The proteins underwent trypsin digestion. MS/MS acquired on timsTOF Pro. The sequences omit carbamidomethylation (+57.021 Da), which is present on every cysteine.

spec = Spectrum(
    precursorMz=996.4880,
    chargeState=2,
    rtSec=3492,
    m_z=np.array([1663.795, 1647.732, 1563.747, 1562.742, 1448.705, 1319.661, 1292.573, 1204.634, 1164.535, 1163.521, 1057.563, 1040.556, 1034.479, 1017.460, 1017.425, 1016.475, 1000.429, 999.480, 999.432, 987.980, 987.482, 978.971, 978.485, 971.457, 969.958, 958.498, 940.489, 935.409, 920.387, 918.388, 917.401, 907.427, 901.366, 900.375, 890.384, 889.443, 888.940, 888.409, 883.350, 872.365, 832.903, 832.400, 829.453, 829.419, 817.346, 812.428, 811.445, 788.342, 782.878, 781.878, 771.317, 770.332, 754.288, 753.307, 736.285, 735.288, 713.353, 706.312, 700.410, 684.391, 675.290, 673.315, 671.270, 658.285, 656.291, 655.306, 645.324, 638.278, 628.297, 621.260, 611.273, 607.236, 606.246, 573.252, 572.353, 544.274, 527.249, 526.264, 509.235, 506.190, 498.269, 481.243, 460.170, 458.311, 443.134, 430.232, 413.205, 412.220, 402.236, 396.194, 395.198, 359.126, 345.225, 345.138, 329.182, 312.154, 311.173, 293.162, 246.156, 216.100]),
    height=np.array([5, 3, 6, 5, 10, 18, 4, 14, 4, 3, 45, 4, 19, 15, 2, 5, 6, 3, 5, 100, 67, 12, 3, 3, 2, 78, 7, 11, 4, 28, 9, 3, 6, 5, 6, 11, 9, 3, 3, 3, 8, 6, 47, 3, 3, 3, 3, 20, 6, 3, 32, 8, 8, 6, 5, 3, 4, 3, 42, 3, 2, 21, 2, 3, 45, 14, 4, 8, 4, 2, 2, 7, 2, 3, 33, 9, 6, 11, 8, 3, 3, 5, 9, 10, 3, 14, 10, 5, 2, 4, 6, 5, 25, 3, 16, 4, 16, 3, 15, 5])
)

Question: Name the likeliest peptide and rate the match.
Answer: QTISNEDFVEEQNLVAR
P(correct): 99%
Not ruled out: none in contention

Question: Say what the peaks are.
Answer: 246.156 is y2, 345.225 is y3, 402.236 is a4, 412.220 is b4-H2O, 413.205 is b4-NH3, 430.232 is b4, 458.311 is y4, 506.190 is internal NEDF, 526.264 is b5-H2O, 527.249 is b5-NH3, 544.274 is b5, 572.353 is y5, 645.324 is a6, 655.306 is b6-H2O, 656.291 is b6-NH3, 673.315 is b6, 700.410 is y6, 770.332 is b7-H2O, 771.317 is b7-NH3, 781.878 is y13++, 788.342 is b7, 811.445 is y7-H2O, 812.428 is y7-NH3, 829.453 is y7, 917.401 is b8-H2O, 918.388 is b8-NH3, 935.409 is b8, 940.489 is y8-H2O, 958.498 is y8, 987.482 is prec-H2O++, 987.980 is prec-NH3++, 1016.475 is b9-H2O, 1017.460 is b9-NH3, 1034.479 is b9, 1057.563 is y9, 1163.521 is b10, 1204.634 is y10, 1292.573 is b11, 1319.661 is y11, 1448.705 is y12, 1562.742 is y13, 1563.747 is y13 M+1

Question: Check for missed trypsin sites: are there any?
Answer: None were missed.

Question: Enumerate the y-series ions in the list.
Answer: y2, y3, y4, y5, y6, y7, y8, y9, y10, y11, y12 and y13.